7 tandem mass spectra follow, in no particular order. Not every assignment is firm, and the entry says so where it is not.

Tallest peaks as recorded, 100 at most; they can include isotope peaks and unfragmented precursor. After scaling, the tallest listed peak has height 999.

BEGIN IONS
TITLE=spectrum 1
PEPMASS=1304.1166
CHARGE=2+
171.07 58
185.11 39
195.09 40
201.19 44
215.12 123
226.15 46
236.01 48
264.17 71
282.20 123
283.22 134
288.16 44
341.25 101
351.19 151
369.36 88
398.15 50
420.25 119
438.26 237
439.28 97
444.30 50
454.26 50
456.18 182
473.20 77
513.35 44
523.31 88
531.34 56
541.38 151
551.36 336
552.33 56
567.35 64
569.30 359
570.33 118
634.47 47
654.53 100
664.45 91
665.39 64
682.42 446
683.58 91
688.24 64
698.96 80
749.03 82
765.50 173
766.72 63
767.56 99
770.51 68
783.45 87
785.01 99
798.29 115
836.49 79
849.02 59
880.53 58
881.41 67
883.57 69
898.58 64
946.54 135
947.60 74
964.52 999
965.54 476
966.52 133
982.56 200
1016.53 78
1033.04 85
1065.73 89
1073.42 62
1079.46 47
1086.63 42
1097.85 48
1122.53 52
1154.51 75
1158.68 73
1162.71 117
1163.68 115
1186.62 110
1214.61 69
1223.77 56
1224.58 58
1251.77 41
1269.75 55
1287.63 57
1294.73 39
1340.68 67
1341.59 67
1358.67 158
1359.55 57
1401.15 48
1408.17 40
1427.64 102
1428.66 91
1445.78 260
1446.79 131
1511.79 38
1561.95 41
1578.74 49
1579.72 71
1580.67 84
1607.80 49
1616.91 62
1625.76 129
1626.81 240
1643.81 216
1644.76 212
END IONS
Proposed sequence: SN(deam)SSGNLHM(ox)AGLTASPTPPSSSIITY
Conf.: 0.55
Other possibilities: SNSSGN(deam)LHM(ox)AGLTASPTPPSSSIITY - 0.30
What each peak is, taking the likeliest candidate: 185.11 [b2-H2O], 283.22 [y2], 531.34 [b6-NH3], 798.29 [b8], 946.54 [y9-H2O], 947.60 [y9-H2O 13C], 964.52 [y9], 965.54 [y9 13C], 1016.53 [b10], 1065.73 [y10], 1073.42 [b11], 1158.68 [a12], 1162.71 [y11], 1186.62 [b12], 1269.75 [b13-H2O], 1287.63 [b13], 1340.68 [b14-H2O], 1341.59 [b14-NH3], 1358.67 [b14], 1359.55 [b14 13C], 1427.64 [b15-H2O], 1445.78 [b15], 1446.79 [b15 13C], 1625.76 [b17-H2O], 1626.81 [b17-NH3], 1643.81 [b17], 1644.76 [b17 13C]

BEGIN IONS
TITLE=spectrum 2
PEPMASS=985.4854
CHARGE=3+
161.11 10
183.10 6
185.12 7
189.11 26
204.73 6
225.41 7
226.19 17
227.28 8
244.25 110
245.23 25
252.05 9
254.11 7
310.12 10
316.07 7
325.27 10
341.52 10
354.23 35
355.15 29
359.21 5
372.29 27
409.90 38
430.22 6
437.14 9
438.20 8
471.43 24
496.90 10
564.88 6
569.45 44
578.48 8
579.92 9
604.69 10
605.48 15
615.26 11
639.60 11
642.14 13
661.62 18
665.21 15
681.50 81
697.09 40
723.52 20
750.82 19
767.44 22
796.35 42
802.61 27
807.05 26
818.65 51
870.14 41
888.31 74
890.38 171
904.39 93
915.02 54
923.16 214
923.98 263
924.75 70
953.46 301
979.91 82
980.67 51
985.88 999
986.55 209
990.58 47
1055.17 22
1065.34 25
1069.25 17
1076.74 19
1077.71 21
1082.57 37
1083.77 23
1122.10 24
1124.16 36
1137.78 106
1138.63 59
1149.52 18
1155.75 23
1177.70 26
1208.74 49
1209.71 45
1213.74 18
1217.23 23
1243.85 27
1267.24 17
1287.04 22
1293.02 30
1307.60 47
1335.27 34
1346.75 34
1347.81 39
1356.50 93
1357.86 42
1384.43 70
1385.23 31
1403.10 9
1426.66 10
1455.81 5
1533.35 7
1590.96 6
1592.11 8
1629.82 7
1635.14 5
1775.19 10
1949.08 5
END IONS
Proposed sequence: STPSSSVRPNS(ph)PSPTALAFGDHPIVQPK
Conf.: 0.90
Other possibilities: STPSSSVRPNSPS(ph)PTALAFGDHPIVQPK - 0.05
What each peak is, taking the likeliest candidate: 161.11 [a2], 189.11 [b2], 226.19 [y2-H2O], 244.25 [y2], 341.52 [y6^2], 354.23 [y3-H2O], 372.29 [y3], 409.90 [y7^2], 471.43 [y4], 569.45 [y10^2], 639.60 [b12^2], 661.62 [y12^2], 681.50 [y6], 697.09 [y13^2], 802.61 [b8], 818.65 [y7], 888.31 [y17^2], 890.38 [y26-H3PO4^3 or y25^3], 904.39 [b27-H3PO4^3 or b26^3], 923.16 [y26^3], 923.98 [y27-H3PO4^3], 990.58 [y9], 1069.25 [b21^2], 1082.57 [b11-H3PO4], 1083.77 [b11-H3PO4 13C], 1137.78 [y10 or b22^2], 1208.74 [y11], 1209.71 [y11 13C], 1307.60 [b26-H3PO4^2], 1335.27 [y25^2], 1346.75 [b13-H2O], 1356.50 [b26^2], 1590.96 [y15]

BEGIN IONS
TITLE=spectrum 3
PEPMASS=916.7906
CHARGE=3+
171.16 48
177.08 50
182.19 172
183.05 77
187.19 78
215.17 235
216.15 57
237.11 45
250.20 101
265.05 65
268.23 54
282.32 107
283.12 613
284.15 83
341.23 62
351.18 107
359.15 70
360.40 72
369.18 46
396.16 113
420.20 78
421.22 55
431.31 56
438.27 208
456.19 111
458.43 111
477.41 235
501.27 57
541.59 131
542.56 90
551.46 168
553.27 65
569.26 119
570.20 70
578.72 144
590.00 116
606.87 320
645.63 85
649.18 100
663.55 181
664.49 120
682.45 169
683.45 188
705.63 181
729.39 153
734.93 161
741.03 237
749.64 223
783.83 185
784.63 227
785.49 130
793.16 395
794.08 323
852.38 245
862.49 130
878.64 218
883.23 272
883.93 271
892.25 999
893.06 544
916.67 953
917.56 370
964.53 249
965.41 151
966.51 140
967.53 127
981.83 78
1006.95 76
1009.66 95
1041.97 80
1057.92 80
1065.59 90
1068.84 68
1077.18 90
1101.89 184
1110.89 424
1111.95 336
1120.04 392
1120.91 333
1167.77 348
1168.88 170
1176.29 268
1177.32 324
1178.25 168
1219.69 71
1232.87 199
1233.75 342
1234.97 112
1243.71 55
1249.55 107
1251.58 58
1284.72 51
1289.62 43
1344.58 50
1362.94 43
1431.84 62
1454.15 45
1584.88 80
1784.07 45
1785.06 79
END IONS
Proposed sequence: RSNSSGNLHMAGLTASPTPPSSSIITY selected as M+2
Conf.: 0.90
Other possibilities: RSN(deam)SSGNLHMAGLTASPTPPSSSIITY selected as M+1 - 0.10
What each peak is, taking the likeliest candidate: 182.19 [y1], 265.05 [y2-H2O], 283.12 [y2], 341.23 [b3-NH3], 396.16 [y3], 477.41 [b9^2], 606.87 [b12^2], 663.55 [b13^2], 683.45 [y6], 749.64 [b15^2], 783.83 [b16-H2O^2], 784.63 [b24^3 or b16-NH3^2], 793.16 [b16^2], 892.25 [b18^2], 964.53 [y9], 965.41 [y9 13C], 1065.59 [y10], 1176.29 [b24^2], 1232.87 [b25^2], 1249.55 [y12], 1584.88 [b16]

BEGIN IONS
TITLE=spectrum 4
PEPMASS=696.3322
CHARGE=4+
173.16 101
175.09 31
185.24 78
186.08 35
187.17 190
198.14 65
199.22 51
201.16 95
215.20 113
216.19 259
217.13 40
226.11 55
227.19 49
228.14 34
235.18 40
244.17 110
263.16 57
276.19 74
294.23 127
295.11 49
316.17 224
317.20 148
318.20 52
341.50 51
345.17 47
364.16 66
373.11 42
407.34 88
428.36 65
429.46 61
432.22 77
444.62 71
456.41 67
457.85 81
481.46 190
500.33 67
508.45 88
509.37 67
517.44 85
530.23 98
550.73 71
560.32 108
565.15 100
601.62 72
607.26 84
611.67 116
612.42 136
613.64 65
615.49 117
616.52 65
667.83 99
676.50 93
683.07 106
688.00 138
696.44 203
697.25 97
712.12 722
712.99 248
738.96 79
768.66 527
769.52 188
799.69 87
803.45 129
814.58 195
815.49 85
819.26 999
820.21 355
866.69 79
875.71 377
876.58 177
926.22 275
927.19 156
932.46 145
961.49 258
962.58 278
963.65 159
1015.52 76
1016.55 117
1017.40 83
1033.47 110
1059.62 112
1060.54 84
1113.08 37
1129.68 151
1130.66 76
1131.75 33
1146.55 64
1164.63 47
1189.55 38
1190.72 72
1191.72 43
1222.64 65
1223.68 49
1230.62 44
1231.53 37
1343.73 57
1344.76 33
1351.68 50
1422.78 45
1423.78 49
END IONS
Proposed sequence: SKTN(deam)GAENETLTLAEYHEQEEIFK
Conf.: 0.90
Other possibilities: none
What each peak is: 198.14 [b2-H2O], 216.19 [b2], 276.19 [y2-H2O], 294.23 [y2], 345.17 [b7^2], 407.34 [y3], 432.22 [b4], 517.44 [b10^2], 530.23 [y8^2], 560.32 [b6], 676.50 [y10^2], 712.12 [y11^2], 768.66 [y12^2], 803.45 [b8], 819.26 [y13^2], 875.71 [y14^2], 926.22 [y15^2], 932.46 [b9], 1015.52 [b10-H2O], 1016.55 [b10-NH3], 1017.40 [b10-NH3 13C], 1033.47 [b10], 1059.62 [y8 or b19^2], 1146.55 [b11], 1222.64 [y9], 1223.68 [y9 13C], 1230.62 [b12-NH3], 1231.53 [b12-NH3 13C], 1343.73 [b13-NH3], 1344.76 [b13-NH3 13C], 1351.68 [y10], 1422.78 [y11], 1423.78 [y11 13C]

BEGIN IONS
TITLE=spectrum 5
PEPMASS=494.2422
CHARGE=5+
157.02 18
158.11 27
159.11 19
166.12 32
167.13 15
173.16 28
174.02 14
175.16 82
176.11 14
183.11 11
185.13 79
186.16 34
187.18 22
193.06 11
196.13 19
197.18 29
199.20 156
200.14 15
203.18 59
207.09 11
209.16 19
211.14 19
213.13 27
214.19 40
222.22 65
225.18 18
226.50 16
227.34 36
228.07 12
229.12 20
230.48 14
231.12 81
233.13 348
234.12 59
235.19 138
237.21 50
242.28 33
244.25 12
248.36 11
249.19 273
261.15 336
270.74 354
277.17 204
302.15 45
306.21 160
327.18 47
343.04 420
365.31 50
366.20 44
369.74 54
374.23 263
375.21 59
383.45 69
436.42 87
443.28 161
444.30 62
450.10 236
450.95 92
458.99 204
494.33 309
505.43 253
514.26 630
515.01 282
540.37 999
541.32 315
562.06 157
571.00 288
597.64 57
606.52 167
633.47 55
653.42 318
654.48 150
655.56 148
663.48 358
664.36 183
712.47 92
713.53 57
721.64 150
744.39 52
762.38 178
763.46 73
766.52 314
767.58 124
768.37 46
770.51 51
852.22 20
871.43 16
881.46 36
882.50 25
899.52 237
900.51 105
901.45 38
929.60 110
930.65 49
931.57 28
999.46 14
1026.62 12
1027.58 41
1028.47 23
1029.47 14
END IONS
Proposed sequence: EDRFDVHQLAN(deam)DPYLLPHMR
Conf.: 0.80
Other possibilities: EDRFDVHQ(deam)LANDPYLLPHMR - 0.10
What each peak is, taking the likeliest candidate: 158.11 [y1-NH3], 175.16 [y1], 222.22 [y3^2], 270.74 [y4^2], 306.21 [y2], 443.28 [y3], 444.30 [y3 13C], 540.37 [y4], 541.32 [y4 13C], 571.00 [b9^2], 606.52 [b10^2], 653.42 [y5], 654.48 [y5 13C], 663.48 [b5], 721.64 [b12^2 or b18^3], 744.39 [b6-H2O], 762.38 [b6], 763.46 [b6 13C], 766.52 [y6], 767.58 [y6 13C], 881.46 [b7-H2O], 929.60 [y7], 930.65 [y7 13C], 1027.58 [b8], 1028.47 [b8 13C]

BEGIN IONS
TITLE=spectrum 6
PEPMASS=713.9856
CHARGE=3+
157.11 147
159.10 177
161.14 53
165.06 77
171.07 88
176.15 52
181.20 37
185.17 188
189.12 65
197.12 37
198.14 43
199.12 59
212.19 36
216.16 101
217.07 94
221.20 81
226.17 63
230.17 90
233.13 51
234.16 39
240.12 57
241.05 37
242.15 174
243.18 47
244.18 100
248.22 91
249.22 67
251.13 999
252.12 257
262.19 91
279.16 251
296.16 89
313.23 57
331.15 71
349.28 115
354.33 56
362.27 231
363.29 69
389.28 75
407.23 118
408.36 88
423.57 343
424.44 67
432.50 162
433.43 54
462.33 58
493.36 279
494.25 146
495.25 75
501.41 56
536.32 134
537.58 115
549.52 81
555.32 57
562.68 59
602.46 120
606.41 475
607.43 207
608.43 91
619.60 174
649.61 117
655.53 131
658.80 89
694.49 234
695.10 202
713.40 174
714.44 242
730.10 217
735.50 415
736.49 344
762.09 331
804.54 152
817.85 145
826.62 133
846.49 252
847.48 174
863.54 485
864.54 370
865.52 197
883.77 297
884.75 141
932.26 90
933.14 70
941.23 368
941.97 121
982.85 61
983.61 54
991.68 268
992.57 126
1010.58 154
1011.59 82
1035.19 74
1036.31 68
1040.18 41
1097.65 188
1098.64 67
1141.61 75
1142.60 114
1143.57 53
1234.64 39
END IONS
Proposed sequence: ASTNN(deam)ESSNHSFGSLGSLSDK
Conf.: 0.65
Other possibilities: ASTN(deam)NESSNHSFGSLGSLSDK - 0.20; ASTNNESSN(deam)HSFGSLGSLSDK - 0.05
What each peak is, taking the likeliest candidate: 159.10 [b2], 242.15 [b3-H2O], 244.18 [y2-H2O], 262.19 [y2], 331.15 [y3-H2O], 349.28 [y3], 432.50 [y9^2], 462.33 [y4], 549.52 [y11^2 or y5], 606.41 [y6], 607.43 [y6 13C], 762.09 [y15^2], 826.62 [y16^2], 846.49 [y9-NH3], 847.48 [y9-NH3 13C], 863.54 [y9], 941.23 [y18^2], 991.68 [y19^2], 1010.58 [y10], 1011.59 [y10 13C], 1035.19 [y20^2], 1097.65 [y11], 1098.64 [y11 13C], 1234.64 [y12]

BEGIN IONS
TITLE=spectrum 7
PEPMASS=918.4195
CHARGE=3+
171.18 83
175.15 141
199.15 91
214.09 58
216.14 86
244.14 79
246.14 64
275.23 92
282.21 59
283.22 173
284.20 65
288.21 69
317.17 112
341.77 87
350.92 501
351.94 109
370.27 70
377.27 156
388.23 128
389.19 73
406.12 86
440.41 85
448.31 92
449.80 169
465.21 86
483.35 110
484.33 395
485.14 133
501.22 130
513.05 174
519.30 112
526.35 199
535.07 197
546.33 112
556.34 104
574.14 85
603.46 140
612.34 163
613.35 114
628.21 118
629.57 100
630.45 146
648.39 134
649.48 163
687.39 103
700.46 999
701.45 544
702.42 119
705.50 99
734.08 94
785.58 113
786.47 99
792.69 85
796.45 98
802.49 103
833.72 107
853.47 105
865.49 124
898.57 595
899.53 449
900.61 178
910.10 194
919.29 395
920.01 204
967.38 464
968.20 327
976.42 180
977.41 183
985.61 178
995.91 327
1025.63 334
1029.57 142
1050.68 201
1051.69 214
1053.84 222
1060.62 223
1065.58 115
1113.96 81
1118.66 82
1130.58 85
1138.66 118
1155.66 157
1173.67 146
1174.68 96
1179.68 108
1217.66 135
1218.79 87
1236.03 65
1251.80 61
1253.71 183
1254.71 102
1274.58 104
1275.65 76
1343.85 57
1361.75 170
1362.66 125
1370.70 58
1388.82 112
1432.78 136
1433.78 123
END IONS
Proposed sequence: SSSGSLEGPPSWSQLSTS(ph)PTPGSAAAAR
Conf.: 0.80
Other possibilities: SSSGSLEGPPS(ph)WSQLSTSPTPGSAAAAR - 0.05; SSSGSLEGPPSWS(ph)QLSTSPTPGSAAAAR - 0.05
What each peak is, taking the likeliest candidate: 175.15 [y1 or b2], 244.14 [b3-H2O], 246.14 [y2], 317.17 [y3], 350.92 [y8^2], 370.27 [y4-H2O], 388.23 [y4 or b5-H2O], 406.12 [b5], 484.33 [y11-H3PO4^2], 501.22 [b6-H2O], 519.30 [b6], 546.33 [y6], 603.46 [y7], 630.45 [b7-H2O or b13^2], 648.39 [b7], 687.39 [b8-H2O], 700.46 [y8], 701.45 [y8 13C], 705.50 [b8], 802.49 [b9], 898.57 [y10], 977.41 [b19^2], 1053.84 [y21^2], 1065.58 [y11], 1155.66 [y13-H3PO4], 1253.71 [y13], 1370.70 [b14-NH3]

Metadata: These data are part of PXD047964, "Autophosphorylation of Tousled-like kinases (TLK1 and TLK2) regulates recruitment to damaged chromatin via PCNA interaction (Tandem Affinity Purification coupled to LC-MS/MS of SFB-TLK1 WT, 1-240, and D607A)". The sample comes from Homo sapiens. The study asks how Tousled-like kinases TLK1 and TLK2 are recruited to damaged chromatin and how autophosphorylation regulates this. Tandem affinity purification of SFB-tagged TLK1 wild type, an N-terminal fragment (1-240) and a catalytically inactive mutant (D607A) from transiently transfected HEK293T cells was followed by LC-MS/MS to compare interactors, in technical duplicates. The enzyme used for digestion was trypsin. Mass spectrometer used: Orbitrap Fusion Lumos. MS2 resolution: low (0.5 m/z tolerance).